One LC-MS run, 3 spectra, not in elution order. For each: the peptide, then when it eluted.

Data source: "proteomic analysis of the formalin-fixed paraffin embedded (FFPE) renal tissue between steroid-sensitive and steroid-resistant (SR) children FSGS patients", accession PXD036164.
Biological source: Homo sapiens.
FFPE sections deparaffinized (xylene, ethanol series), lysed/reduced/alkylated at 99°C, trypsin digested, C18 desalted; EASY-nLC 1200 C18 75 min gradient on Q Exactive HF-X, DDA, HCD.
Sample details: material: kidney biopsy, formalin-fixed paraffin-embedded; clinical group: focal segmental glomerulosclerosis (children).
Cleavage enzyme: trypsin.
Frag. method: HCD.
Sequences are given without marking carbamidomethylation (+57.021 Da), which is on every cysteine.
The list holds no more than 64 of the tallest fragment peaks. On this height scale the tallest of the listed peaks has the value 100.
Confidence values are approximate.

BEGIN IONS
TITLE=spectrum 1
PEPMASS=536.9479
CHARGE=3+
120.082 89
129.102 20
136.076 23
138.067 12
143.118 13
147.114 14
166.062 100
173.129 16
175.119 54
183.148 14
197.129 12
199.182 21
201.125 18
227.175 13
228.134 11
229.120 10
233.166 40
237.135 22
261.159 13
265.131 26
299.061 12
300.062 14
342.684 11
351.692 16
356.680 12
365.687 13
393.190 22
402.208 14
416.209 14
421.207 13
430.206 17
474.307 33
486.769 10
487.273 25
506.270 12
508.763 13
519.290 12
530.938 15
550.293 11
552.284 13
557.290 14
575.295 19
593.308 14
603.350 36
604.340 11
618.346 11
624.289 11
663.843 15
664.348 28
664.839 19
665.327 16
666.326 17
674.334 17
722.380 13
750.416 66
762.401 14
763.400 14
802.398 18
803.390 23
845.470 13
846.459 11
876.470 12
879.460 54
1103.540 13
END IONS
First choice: [Formyl]-HVQLSHEFESLVR - probable, 85%
Annotation: y1 = 175.12 | y4 = 474.31 | y5 = 603.35 | y6 = 750.42 | y7 = 879.46 | y8++ = 508.76 | y9 = 1103.54 | y9++ = 552.28 | y12++ = 722.38 | b1 = 166.06 | b2 = 265.13 | b3 = 393.19 | b4 = 506.27 | b5 = 593.31 | b6++ = 365.69 | b7++ = 430.21 | y11-H2O++ = 663.84 | y11-NH3++ = 664.35 | b5-H2O = 575.30 | b6-H2O++ = 356.68 | b7-H2O++ = 421.21 | a1 = 138.07 | a2 = 237.14 | precursor-H2O+++ = 530.94 | internal-LS-CO = 173.13 | internal-LS = 201.13 | internal-VQ = 228.13 | imm. F = 120.08
Retention time: 34.7 min

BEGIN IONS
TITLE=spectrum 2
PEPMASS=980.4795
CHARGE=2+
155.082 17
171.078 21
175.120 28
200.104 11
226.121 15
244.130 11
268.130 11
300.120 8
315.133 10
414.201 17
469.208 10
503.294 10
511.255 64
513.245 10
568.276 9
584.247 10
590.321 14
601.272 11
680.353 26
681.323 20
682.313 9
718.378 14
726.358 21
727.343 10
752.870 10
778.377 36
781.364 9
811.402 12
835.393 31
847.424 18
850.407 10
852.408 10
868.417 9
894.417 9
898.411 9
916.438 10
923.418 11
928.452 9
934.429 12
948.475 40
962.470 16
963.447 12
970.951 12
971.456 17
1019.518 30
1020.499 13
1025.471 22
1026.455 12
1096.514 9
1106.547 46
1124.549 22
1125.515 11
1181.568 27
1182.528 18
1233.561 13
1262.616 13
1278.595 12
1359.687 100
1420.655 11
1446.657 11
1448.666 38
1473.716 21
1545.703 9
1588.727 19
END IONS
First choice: ATAQDNPK[Formyl]SATEQSGTGIR - probable, 90%
Annotation: y1 = 175.12 | y5 = 503.29 | y6 = 590.32 | y7 = 718.38 | y8 = 847.42 | y9 = 948.48 | y10 = 1019.52 | y11 = 1106.55 | y12 = 1262.62 | y13 = 1359.69 | y13++ = 680.35 | y14 = 1473.72 | y15 = 1588.73 | y17++ = 894.42 | b3 = 244.13 | y16-NH3++ = 850.41 | b2-H2O = 155.08 | b3-H2O = 226.12 | b5-H2O = 469.21 | b9-H2O = 923.42 | precursor-H2O++ = 971.46 | internal-AQ = 200.10
Retention time: 16.6 min

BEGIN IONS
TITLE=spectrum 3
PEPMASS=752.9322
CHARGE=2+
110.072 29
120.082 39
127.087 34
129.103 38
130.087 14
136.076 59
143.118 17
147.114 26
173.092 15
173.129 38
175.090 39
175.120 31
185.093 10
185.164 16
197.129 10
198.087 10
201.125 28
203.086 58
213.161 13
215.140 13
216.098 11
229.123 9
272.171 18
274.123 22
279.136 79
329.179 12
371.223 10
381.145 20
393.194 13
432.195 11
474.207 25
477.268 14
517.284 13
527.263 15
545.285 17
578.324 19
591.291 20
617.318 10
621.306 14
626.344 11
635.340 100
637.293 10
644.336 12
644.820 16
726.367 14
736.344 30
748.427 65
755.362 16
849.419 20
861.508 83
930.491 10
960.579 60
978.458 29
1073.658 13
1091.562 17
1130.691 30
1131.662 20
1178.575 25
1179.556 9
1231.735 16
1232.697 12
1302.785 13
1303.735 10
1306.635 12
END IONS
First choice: AMATGLVLIGTGSSVK - confident, 99%
Annotation: y1 = 147.11 | y5 = 477.27 | y6 = 578.32 | y7 = 635.34 | y8 = 748.43 | y9 = 861.51 | y10 = 960.58 | y11 = 1073.66 | y12 = 1130.69 | y13 = 1231.74 | y14 = 1302.79 | b2 = 203.09 | b3 = 274.12 | b5 = 432.20 | b6 = 545.29 | b7 = 644.34 | y1-H2O = 129.10 | y1-NH3 = 130.09 | y7-H2O = 617.32 | b6-H2O = 527.26 | b7-H2O = 626.34 | a2 = 175.09 | a6 = 517.28 | internal-AT = 173.09 | internal-GTG-H2O = 198.09 | internal-LV = 213.16 | internal-GTG = 216.10
Retention time: 41.8 min